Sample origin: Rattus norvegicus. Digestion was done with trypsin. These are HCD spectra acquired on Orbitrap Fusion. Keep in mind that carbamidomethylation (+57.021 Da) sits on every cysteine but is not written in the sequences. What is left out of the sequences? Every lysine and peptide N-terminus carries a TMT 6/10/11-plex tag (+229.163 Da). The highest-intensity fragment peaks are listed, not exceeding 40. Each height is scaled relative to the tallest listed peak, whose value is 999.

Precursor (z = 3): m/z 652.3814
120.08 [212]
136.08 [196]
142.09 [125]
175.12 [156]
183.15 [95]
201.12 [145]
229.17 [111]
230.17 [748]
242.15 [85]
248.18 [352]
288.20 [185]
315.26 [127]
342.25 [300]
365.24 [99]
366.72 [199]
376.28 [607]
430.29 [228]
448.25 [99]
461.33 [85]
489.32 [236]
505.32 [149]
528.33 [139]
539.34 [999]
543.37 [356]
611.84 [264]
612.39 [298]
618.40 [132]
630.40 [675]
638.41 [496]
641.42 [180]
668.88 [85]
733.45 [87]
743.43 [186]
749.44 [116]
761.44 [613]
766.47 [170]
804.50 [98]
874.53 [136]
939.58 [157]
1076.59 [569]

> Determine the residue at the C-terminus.
The residue is lysine (K).

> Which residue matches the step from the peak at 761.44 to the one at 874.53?
The separation is 113.09, consistent with leucine or isoleucine (L/I) at residue mass 113.08.

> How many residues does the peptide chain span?
It has 13 residues.

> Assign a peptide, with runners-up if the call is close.
SLLSMLSDLQVYK
Estimated confidence: 99%

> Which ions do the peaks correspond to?
| m/z | ion |
|---|---|
| 539.34 | y(2) |
| 230.17 | whole tag |
| 630.40 | b(4) |
| 761.44 | b(5) |
| 376.28 | y(1) |
| 1076.59 | b(8) |
| 638.41 | y(3) |
| 543.37 | b(3) |
| 612.39 | b(4)-H2O |
| 430.29 | b(2) |
| 136.08 | imm(Y) |
| 743.43 | b(5)-H2O |
| 766.47 | y(4) |
| 201.12 | internal-LS |
| 874.53 | b(6) |
| 749.44 | y(4)-NH3 |
| 733.45 | a(5) |
| 242.15 | internal-LQ |

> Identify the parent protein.
Cullin-4A (Cul4a, B2RYJ3), residues 216 to 228.

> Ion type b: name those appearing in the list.
b2, b3, b4, b5, b6 and b8.

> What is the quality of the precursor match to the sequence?
Calculated m/z: 652.3811; error: +0.5 ppm.

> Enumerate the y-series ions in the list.
y1, y2, y3 and y4.